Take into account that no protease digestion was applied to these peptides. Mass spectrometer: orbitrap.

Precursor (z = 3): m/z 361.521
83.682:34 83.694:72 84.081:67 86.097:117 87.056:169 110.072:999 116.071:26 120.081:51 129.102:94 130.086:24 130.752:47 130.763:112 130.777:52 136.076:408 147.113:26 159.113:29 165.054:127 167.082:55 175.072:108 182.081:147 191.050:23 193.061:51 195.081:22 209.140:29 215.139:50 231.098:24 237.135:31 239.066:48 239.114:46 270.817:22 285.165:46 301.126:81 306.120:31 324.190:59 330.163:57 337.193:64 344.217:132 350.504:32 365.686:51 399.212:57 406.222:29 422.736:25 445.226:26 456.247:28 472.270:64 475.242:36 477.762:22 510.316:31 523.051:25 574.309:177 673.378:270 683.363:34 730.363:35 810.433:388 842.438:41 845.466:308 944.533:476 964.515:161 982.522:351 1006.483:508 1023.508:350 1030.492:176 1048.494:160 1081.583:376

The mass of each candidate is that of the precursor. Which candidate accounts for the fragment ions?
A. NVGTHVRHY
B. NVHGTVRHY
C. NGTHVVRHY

Answer: C
Matched ions (b and y): 3 for A, 3 for B and 7 for C.

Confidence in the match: high, 99%
Explained peaks: y1 182.081, y3 475.242, y4 574.309, y5 673.378, y5++ 337.193, y6 810.433, y6+++ 270.817, y7++ 456.247, a1 87.056, H immonium 110.072, Y immonium 136.076